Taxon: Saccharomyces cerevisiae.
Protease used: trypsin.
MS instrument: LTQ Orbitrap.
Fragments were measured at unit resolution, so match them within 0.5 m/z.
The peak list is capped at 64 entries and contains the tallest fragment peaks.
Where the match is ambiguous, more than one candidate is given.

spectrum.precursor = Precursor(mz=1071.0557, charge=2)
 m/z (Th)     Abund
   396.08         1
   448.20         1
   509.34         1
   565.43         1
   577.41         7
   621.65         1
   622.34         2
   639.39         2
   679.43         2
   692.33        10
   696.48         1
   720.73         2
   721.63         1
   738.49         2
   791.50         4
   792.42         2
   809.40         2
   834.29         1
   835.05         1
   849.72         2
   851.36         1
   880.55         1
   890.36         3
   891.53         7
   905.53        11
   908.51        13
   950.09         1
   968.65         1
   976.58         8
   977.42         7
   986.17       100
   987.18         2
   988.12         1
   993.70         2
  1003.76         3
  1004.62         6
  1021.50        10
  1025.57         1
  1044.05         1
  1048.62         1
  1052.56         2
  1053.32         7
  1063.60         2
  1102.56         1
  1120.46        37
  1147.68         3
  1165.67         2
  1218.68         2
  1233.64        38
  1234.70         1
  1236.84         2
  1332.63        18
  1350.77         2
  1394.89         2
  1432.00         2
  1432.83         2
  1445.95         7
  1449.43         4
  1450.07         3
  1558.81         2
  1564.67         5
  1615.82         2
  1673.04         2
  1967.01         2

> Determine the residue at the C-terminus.
R, arginine.

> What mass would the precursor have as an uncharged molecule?
Evaluating 2 × (m/z − 1.00728) gives 2140.097 Da.

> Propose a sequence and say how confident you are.
GIPNSGGLLVLGSANVDEC[+57.0215]LR
P(correct): 0.99

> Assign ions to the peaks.
577.41 [y4], 692.33 [y5], 891.53 [b10-NH3], 905.53 [y7], 908.51 [b10], 976.58 [y8], 986.17 [y19++], 993.70 [a11], 1003.76 [b11-H2O], 1004.62 [b11-NH3], 1021.50 [b11], 1063.60 [y9], 1120.46 [y10], 1147.68 [b13-H2O], 1165.67 [b13], 1233.64 [y11], 1234.70 [y11 iso1], 1332.63 [y12], 1350.77 [b15], 1432.83 [b16-NH3], 1445.95 [y13], 1450.07 [b16], 1564.67 [b17], 1615.82 [y15], 1673.04 [y16], 1967.01 [b20]

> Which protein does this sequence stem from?
Glutamine-dependent NAD(+) synthetase (QNS1, P38795), residues 510 to 530.

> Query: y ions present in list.
y4, y5, y7, y8, y9, y10, y11, y12, y13, y15, y16 and y19.